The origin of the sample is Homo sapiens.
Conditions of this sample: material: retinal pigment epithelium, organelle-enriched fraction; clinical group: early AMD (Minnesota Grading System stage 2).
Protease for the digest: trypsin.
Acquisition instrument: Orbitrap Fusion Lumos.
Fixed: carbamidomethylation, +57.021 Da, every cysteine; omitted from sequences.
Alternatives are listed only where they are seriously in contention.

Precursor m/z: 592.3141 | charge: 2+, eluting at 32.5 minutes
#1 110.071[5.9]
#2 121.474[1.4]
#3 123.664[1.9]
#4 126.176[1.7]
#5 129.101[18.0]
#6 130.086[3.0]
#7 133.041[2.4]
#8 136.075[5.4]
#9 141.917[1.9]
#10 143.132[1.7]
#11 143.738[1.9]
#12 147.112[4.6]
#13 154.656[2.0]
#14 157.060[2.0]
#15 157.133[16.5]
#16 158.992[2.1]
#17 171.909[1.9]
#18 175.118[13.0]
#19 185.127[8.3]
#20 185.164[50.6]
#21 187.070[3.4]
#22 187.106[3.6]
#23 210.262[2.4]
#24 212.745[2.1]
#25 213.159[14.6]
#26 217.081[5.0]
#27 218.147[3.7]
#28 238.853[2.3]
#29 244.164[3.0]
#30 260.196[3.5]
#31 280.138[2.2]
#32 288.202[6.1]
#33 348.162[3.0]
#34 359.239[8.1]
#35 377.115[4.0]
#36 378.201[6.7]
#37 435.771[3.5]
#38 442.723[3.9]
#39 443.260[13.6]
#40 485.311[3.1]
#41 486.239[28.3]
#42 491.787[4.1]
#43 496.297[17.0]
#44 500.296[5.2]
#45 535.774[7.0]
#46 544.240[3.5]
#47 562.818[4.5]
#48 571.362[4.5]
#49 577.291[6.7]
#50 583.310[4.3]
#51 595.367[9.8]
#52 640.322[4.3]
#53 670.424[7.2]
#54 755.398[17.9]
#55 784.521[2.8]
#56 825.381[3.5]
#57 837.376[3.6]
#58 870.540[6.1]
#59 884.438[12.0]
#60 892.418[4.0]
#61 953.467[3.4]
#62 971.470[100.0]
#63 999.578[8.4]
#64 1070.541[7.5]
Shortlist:
* LVSECVHALR [0.99]
Modified residues: only the fixed ones; Theoretical neutral mass: 1182.6179 Da; Error: -3.6 ppm; Bonds covered: 9 of 9; Protein: D-aspartate oxidase (DDO, Q99489); Position in protein: 324-333; Observed mass: 1182.614 Da; Residues whose order the peaks leave open: none
Peak identities: imm(H) at 110.071, imm(C(cam)) at 133.041, internal-AL-CO at 157.133, y1+ at 175.118, internal-AL at 185.127, a2+ at 185.164, internal-VS at 187.106, b2+ at 213.159, internal-SE at 217.081, y2+ at 288.202, y3+ at 359.239, internal-SEC at 377.115, y6++ at 378.201, y7++ at 442.723, y8++ at 486.239, y4+ at 496.297, y9++ at 535.774, prec-H2O++ at 583.310, y5+ at 595.367, y6+ at 755.398, y7+ at 884.438, y8-H2O+ at 953.467, y8+ at 971.470, y9+ at 1070.541